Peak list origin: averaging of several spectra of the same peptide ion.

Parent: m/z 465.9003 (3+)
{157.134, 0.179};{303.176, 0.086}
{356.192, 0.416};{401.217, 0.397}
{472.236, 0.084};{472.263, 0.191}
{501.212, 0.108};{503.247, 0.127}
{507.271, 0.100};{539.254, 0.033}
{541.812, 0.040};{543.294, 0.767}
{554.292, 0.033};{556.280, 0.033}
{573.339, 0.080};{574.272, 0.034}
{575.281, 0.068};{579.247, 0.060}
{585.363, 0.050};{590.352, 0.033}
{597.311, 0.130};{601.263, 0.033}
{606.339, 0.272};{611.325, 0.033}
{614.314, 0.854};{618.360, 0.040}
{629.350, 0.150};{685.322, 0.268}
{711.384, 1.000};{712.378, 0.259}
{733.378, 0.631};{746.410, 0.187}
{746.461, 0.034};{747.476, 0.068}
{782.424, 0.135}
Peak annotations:
157.134,a2
356.192,y7++
401.217,y3
472.263,y4
543.294,y5
597.311,y6-NH3
685.322,b7
711.384,y7
712.378,y7 isotope
782.424,y8
Sequences that fit:
- LADEGQAPAAAPER (0.90)
Formula: C58H94N18O22 | Share of listed intensity explained: 53% | Bond coverage: 5 of 13 | Order not fixed by the main ion series: L1-Q6, P8-A9, P12-R14

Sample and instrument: The sample derives from Zea mays. Tandem mass spectra were obtained by CID.